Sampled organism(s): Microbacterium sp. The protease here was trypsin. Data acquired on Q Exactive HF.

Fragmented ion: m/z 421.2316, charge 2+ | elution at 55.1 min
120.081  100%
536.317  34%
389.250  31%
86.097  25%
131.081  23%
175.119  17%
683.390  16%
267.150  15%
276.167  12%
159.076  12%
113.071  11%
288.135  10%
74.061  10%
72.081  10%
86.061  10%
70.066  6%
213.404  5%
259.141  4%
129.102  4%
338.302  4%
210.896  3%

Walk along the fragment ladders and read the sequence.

With m/z 421.2316 and charge 2+, the precursor has a neutral mass of 840.449 Da.

The y series is read from the C-terminus and starts from water plus a proton (19.018):
y1 175.119: +156.101 = R
y2 276.167: +101.048 = T
y3 389.250: +113.083 = L/I
y4 536.317: +147.067 = F
y5 683.390: +147.073 = F
From the final y ion to the full peptide (MH+): 158.07 = possibly A + S, or G + T (order not shown)

What the steps support is [gap 158.07]FFLTR; they leave the rest open. I and L are not distinguished.

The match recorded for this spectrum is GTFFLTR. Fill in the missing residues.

GT weighs 158.069, for the gap of 158.07.
Whole peptide: calculated 840.449 Da, measured 840.449.

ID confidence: almost certain, 99%
Explained peaks: {"imm. T": 74.061, "imm. L/I": 86.097, "imm. F": 120.081, "a(2)": 131.081, "b(2)": 159.076, "y(1)": 175.119, "y(2)-NH3": 259.141, "y(2)": 276.167, "b(3)-H2O": 288.135, "y(3)": 389.250, "y(4)": 536.317, "y(5)": 683.390}